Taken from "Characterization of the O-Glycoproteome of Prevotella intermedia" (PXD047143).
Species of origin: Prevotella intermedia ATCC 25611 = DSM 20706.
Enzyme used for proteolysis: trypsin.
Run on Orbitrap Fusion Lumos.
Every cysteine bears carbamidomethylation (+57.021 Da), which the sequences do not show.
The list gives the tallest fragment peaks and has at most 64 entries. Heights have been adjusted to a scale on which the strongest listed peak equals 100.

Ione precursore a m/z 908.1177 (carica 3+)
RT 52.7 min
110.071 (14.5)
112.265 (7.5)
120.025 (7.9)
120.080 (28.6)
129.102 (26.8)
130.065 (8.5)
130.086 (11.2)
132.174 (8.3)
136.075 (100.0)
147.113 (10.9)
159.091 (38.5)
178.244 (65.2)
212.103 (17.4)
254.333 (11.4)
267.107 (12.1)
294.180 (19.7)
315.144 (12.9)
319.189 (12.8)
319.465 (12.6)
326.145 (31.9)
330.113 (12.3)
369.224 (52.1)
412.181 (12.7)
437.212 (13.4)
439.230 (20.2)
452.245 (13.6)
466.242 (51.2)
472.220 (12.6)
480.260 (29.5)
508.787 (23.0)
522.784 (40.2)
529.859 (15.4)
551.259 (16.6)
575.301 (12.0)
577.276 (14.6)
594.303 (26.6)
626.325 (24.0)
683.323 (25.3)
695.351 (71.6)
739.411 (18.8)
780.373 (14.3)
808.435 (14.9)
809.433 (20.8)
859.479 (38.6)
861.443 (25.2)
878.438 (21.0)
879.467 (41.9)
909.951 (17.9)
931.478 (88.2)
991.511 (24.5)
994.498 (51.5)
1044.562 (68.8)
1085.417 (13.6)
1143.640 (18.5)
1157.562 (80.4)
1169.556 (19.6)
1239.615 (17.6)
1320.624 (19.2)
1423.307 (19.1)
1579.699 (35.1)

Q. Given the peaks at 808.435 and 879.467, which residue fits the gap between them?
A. A difference of 71.032 is observed; it matches alanine (A), residue mass 71.037.

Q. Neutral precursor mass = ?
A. Using (m/z − 1.00728) × 3, the mass is 2721.331 Da.

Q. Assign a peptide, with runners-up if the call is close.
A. AKHGVFGYAIVGDSYYDAITNWFK
Match probability: 99%
Alternatives: none found

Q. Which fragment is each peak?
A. 110.071 = imm. H, 120.080 = imm. F, 129.102 = y1-H2O, 130.086 = y1-NH3, 136.075 = imm. Y, 147.113 = y1, 159.091 = imm. W, 294.180 = y2, 319.189 = b3-H2O, 466.242 = b9²⁺, 480.260 = y3, 522.784 = b10²⁺, 577.276 = y4-NH3, 594.303 = y4, 695.351 = y5, 808.435 = y6, 879.467 = y7, 931.478 = b9, 994.498 = y8, 1044.562 = b10, 1143.640 = b11, 1157.562 = y9, 1320.624 = y10, 1579.699 = y13